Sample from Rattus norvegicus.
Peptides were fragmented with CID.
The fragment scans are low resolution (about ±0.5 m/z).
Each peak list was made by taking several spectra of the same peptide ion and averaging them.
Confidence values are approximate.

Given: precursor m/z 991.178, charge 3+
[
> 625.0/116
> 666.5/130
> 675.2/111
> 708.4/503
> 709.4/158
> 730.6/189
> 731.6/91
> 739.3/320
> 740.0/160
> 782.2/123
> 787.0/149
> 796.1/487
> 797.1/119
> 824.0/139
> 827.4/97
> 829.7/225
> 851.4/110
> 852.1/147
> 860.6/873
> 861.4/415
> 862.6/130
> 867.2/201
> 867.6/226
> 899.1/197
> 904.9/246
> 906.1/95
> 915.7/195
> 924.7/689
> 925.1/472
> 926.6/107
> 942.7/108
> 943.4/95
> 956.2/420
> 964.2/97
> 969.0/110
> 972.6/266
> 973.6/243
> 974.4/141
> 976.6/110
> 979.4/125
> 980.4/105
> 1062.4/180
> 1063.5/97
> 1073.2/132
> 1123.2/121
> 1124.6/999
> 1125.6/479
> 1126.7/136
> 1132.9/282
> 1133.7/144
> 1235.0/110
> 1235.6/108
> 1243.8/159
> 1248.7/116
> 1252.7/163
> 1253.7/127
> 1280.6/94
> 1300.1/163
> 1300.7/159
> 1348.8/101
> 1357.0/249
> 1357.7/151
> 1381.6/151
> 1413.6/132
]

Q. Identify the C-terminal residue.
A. K = lysine.

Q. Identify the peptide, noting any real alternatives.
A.
1) RGHIEDC[Carbamidomethyl]GHWTQIEKPAEVNQILIK 0.99

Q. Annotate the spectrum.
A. 827.4 is y7; 1124.6 is y10; 1252.7 is y11; 1381.6 is y12; 1132.9 is y19(2+); 708.4 is b6; 1062.4 is b9; 625.0 is b10(2+); 675.2 is b11(2+); 739.3 is b12(2+); 796.1 is b13(2+); 860.6 is b14(2+); 924.7 is b15(2+); 1073.2 is b18(2+); 1243.8 is b21(2+); 1300.1 is b22(2+); 787.0 is b13-H2O(2+) or b20(3+); 709.4 is b6 isotope; 1063.5 is b9 isotope; 1125.6 is y10 isotope; 1253.7 is y11 isotope

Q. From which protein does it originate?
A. Bifunctional epoxide hydrolase 2 (Ephx2, P80299), residues 515 to 539.